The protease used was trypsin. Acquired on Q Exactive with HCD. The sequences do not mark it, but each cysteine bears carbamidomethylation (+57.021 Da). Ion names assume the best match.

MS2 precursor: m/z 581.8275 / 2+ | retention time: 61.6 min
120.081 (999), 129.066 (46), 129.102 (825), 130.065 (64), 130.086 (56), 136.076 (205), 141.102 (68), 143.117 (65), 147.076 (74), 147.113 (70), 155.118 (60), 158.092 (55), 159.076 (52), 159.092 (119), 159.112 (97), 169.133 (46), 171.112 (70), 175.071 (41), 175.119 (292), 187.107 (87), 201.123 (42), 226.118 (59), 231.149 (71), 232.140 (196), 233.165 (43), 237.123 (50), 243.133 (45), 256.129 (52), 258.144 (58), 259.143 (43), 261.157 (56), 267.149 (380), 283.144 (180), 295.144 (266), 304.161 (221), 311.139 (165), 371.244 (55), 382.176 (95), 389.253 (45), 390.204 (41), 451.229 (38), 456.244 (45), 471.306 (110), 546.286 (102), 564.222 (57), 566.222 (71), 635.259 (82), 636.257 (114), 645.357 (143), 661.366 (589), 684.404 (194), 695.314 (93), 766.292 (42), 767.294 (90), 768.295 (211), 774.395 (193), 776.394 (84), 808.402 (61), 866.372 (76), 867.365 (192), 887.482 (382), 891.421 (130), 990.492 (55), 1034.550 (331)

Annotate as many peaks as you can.
120.081 is immonium F; 887.482 is y7; 1034.550 is y8; 175.119 is y1; 304.161 is y2; 774.395 is y6; 645.357 is y5; 546.286 is y4; 158.092 is y1-NH3; 371.244 is b3-H2O; 389.253 is b3; 259.143 is b2-NH3; 390.204 is internal FLE

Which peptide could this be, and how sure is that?
KFLEVLEER
Reliability: high
Runners-up: n/a

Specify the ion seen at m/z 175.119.
m/z 175.119, ion y1, the last residue (R), charge 1+.

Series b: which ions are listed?
b3.

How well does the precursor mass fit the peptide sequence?
Taking 581.8270 as the calculated m/z, the error equals +0.9 ppm.